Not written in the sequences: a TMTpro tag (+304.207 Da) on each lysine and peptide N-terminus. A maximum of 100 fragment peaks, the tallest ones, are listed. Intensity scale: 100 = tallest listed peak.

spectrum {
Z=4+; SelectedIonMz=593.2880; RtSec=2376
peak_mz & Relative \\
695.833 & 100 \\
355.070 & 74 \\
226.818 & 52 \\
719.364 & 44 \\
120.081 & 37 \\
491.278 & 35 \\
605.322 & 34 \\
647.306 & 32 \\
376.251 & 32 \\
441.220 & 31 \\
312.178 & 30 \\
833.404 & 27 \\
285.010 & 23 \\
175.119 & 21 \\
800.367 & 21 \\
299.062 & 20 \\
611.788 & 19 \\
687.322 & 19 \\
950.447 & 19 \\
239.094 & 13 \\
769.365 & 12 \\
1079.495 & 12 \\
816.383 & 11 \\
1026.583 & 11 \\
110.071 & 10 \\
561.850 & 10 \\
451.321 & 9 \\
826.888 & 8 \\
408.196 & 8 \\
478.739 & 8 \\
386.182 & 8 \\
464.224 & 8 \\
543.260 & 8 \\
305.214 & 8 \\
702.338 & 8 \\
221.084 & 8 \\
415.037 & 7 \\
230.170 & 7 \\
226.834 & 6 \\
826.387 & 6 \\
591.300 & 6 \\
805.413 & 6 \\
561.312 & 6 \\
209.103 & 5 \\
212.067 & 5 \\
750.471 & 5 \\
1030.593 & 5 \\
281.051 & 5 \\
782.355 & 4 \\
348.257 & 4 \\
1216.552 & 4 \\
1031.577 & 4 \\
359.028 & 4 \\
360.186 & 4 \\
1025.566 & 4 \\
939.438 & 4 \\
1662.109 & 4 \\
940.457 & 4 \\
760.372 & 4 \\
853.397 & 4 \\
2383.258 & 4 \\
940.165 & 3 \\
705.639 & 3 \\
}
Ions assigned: y1 +R = 175.119, y2 +H = 312.178, y3 +E = 441.220, y6 +PFD = 800.367, y7^2 +R = 478.739, y8^2 +E = 543.260, y9^2 +H = 611.788, y9^3 = 408.196, y10^2 +A = 647.306, y11^2 +P = 695.833, y11^3 = 464.224, y12^2 +F = 769.365, y13^2 +N = 826.387, b1 +A = 376.251, b2 +D = 491.278, b3 +N = 605.322, b4 +N = 719.364, b5 +N = 833.404, y6-H2O = 782.355, y7-NH3 = 939.438, y11-NH3^2 = 687.322, b4-NH3 = 702.338, b5-NH3 = 816.383, a1 = 348.257, a5 = 805.413, int. AH = 209.103, int. PAHER = 591.300, imm(H) = 110.071, imm(F) = 120.081, whole tag = 305.214, y13^2 13C = 826.888
Suggested sequence: ADNNNFPAHERPFDEHR (99%)
Mods: only the fixed ones
Elemental formula: C96[13C]7H149N31[15N]2O32
Monoisotopic mass: 2369.1222 Da
Precursor error: +0.3 ppm
Intensity explained: 63%
Protein: MotA/TolQ/ExbB proton channel domain-containing protein (Bd1168, Q6MNS0)
Position in protein: 260-276
Taxon: Bdellovibrio bacteriovorus
Neutral mass: 2369.123 Da
Residues the ladder does not order: P12-D14

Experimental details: Material from Bdellovibrio bacteriovorus HD100 was analysed. The proteins had been digested by trypsin. Acquisition was done on Orbitrap Fusion Lumos.